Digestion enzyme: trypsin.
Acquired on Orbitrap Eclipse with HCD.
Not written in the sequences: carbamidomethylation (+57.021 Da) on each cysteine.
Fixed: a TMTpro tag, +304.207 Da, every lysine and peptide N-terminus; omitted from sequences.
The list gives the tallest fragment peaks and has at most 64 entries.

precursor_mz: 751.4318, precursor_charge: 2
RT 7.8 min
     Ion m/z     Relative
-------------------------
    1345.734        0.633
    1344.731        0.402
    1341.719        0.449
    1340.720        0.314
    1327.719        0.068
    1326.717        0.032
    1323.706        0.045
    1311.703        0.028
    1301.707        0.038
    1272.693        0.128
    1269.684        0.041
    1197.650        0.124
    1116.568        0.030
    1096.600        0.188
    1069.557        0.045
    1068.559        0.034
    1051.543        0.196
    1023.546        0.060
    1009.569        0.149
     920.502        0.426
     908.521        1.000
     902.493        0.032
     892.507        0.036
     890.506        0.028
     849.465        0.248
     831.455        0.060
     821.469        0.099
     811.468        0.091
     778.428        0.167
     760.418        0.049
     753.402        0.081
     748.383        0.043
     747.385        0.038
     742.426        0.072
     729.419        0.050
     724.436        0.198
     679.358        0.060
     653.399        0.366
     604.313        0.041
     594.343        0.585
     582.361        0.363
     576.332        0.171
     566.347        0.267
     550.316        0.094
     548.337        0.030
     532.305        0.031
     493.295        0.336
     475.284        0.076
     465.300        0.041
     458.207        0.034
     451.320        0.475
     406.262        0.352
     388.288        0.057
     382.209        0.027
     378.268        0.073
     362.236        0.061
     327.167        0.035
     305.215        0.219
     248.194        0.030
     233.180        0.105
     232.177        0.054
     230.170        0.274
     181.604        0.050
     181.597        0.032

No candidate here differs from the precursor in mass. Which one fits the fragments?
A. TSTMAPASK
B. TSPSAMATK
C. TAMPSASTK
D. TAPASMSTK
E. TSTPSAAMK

It's E: TSTPSAAMK.

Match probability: 0.99
What each peak is:
* 305.215 = intact tag
* 327.167 = internal PSAA
* 378.268 = a1
* 406.262 = b1
* 451.320 = y1
* 458.207 = internal PSAAM
* 465.300 = a2
* 475.284 = b2-H2O
* 493.295 = b2
* 566.347 = a3
* 576.332 = b3-H2O
* 582.361 = y2
* 594.343 = b3
* 653.399 = y3
* 724.436 = y4
* 742.426 = prec-H2O++
* 760.418 = b5-H2O
* 778.428 = b5
* 811.468 = y5
* 821.469 = a6
* 831.455 = b6-H2O
* 849.465 = b6
* 890.506 = y6-H2O
* 892.507 = a7
* 902.493 = b7-H2O
* 908.521 = y6
* 920.502 = b7
* 1009.569 = y7
* 1023.546 = a8
* 1051.543 = b8
* 1096.600 = y8